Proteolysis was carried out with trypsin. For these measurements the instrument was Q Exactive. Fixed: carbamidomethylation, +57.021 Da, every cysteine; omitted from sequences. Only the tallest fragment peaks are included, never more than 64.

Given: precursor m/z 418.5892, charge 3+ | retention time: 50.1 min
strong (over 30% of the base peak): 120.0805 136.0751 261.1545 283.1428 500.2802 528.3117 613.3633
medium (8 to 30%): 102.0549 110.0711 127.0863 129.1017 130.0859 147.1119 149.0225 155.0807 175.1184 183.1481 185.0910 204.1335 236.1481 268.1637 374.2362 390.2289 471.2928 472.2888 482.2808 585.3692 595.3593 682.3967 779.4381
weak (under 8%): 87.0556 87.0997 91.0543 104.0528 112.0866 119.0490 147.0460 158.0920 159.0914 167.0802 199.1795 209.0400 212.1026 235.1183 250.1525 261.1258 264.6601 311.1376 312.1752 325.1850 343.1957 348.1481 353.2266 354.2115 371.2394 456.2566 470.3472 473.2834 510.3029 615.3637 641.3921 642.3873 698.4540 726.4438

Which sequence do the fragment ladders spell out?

The precursor ion at m/z 418.5892 carries charge 3+, so its neutral mass is 1252.746 Da.

Here is the y series, read from the C-terminus and starting from water plus a proton (19.018):
y1 147.1119: +128.0941 = K
y2 204.1335: +57.0216 = G
y3 261.1545: +57.0210 = G
y4 374.2362: +113.0817 = L/I
y5 471.2928: +97.0566 = P
y6 528.3117: +57.0189 = G
y7 641.3921: +113.0804 = L/I
MH+ minus the last y ion: 612.36 = a stretch of undetermined residues

The b ladder begins at 1.007 (a proton) and is read from the N-terminus:
b? 371.2394: +370.2321 = a stretch of undetermined residues
b? 500.2802: +129.0408 = E
b? 613.3633: +113.0831 = L/I
b? 726.4438: +113.0805 = L/I

That gives (370.2321 Da)ELLGPLGGK; these steps do not settle the rest. Leu and Ile weigh the same, so both are written L.

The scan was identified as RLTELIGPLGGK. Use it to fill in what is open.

RLT accounts for the 370.2321 gap (calc. 370.233).
The peptide's calculated mass is 1252.750 Da.

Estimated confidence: 99%
Assigned peaks: 500.28 (b4); 613.36 (b5); 528.31 (y6); 261.15 (y3); 129.10 (y1-H2O); 585.37 (a5); 472.29 (a4); 155.08 (GP internal); 471.29 (y5); 236.15 (y5++); 204.13 (y2); 374.24 (y4); 147.11 (y1); 127.09 (b2-NH3++); 130.09 (y1-NH3); 268.16 (IGP internal); 102.05 (imm E); 595.36 (b5-H2O); 641.39 (y7); 353.23 (b3-H2O); 325.19 (GPLG internal); 371.24 (b3); 726.44 (b6); 112.09 (imm R-NH3); 264.66 (y6++); 354.21 (b3-NH3); 698.45 (a6)